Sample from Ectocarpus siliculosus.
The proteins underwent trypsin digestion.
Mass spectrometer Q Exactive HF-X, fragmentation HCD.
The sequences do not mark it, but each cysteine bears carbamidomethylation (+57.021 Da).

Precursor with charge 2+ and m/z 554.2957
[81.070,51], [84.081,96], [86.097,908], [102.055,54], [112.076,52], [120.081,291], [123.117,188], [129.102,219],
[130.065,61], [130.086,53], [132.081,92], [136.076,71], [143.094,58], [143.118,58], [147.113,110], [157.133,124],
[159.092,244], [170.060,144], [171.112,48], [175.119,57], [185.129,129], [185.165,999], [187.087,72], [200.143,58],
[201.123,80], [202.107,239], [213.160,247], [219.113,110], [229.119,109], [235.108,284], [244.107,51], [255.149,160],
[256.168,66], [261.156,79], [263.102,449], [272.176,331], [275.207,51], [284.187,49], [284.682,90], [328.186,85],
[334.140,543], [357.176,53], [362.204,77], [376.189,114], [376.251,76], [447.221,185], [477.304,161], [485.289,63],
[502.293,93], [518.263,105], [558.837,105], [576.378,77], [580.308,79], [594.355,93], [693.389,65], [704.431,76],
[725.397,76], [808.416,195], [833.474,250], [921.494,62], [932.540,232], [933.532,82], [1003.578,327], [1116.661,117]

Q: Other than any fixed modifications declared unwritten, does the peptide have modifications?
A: None.

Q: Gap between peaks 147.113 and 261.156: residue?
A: For a gap of 114.043, the match is asparagine (N), with residue mass 114.043.

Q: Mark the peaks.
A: 147.113 -> y1 | 261.156 -> y2 | 362.204 -> y3 | 580.308 -> y5 | 693.389 -> y6 | 808.416 -> y7 | 921.494 -> y8 | 129.102 -> y1-H2O | 130.086 -> y1-NH3 | 272.176 -> a2 | 376.189 -> int DLF | 447.221 -> int DLFA | 84.081 -> imm K-NH3 | 86.097 -> imm L/I | 120.081 -> imm F | 159.092 -> imm W

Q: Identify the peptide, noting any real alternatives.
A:
* WIDLFATNK | secure
Likely interfering peptide: VLDFALAVEQVTTKK, charge 3, m/z 554.65; its peaks: 213.160 -> b2 | 275.207 -> y2 | 328.186 -> b3 | 477.304 -> y4 | 704.431 -> y6 | 833.474 -> y7 | 932.540 -> y8 | 1003.578 -> y9 | 1116.661 -> y10